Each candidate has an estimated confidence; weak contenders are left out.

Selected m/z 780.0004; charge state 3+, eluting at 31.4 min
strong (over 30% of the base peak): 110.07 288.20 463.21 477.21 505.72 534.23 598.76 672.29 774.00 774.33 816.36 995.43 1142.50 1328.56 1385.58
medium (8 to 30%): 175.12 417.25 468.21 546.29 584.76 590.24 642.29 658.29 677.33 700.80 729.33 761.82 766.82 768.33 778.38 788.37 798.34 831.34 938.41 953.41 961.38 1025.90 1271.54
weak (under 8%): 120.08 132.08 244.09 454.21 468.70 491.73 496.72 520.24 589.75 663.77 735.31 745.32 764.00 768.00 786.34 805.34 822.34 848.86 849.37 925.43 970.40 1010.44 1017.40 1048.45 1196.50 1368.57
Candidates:
  NQRNESSHGGEFGC[+57.0215]TMEELR [99%]
Modified residues: carbamidomethylation on C14
Precursor error: -2.9 ppm
Bonds covered: 17 of 19
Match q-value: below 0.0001
Annotation: 110.07 -> H immonium, 120.08 -> F immonium, 175.12 -> y1, 244.09 -> internal NE, 288.20 -> y2, 417.25 -> y3, 468.21 -> b8-H2O(2+), 468.70 -> b8-NH3(2+), 477.21 -> b8(2+), 496.72 -> b9-H2O(2+), 505.72 -> b9(2+), 534.23 -> b10(2+), 546.29 -> y4, 589.75 -> b11-H2O(2+), 590.24 -> b11-NH3(2+), 598.76 -> b11(2+), 642.29 -> b5, 663.77 -> b12-NH3(2+), 672.29 -> b12(2+), 677.33 -> y5, 700.80 -> b13(2+), 729.33 -> b6, 761.82 -> y13(2+), 774.00 -> prec-H2O(3+), 774.33 -> prec-NH3(3+), 778.38 -> y6, 788.37 -> a7, 798.34 -> b7-H2O, 805.34 -> y14(2+), 816.36 -> b7, 822.34 -> b15-H2O(2+), 831.34 -> b15(2+), 848.86 -> y15(2+), 925.43 -> a8, 938.41 -> y7, 953.41 -> b8, 961.38 -> b17(2+), 970.40 -> y17(2+), 995.43 -> y8, 1010.44 -> b9, 1025.90 -> b18(2+), 1048.45 -> y18(2+), 1142.50 -> y9, 1196.50 -> b11, 1271.54 -> y10, 1328.56 -> y11, 1385.58 -> y12

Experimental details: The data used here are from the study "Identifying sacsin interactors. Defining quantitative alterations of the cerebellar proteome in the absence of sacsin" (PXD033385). Species in the dataset: Homo sapiens and Mus musculus. Sample details: strain: C57BL/6; material: cerebellum; genotype: Sacs knockout; extract: whole tissue lysate (8 M urea); method: Orbitrap Exploris 480. Proteins were cut into peptides with trypsin. The peptide ions were fragmented by HCD.